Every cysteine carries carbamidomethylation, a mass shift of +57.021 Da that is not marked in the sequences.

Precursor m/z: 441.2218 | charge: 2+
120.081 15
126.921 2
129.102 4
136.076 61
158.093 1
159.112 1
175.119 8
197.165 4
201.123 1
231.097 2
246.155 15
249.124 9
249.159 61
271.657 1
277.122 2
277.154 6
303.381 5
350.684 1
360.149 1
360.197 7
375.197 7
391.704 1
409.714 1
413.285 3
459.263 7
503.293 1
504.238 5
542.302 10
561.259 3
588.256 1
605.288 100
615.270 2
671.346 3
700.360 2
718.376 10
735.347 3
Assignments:
Y immonium: 136.08
y1-NH3: 158.09
y1: 175.12
int TE: 231.10
y2: 246.16
a2: 249.16
b2: 277.15
y6-H2O^2: 350.68
y3: 375.20
y4: 504.24
y5-NH3: 588.26
y5: 605.29
y6-H2O: 700.36
y6: 718.38
Potential peptides: {"YITEEAR": 0.99}
Elemental formula: C38H60N10O14; Calculated mass: 880.4290 Da; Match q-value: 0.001; Measured neutral mass: 880.429 Da; Residues the ladder does not order: none

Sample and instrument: Proteins were cut into peptides with trypsin. Fragmentation: HCD.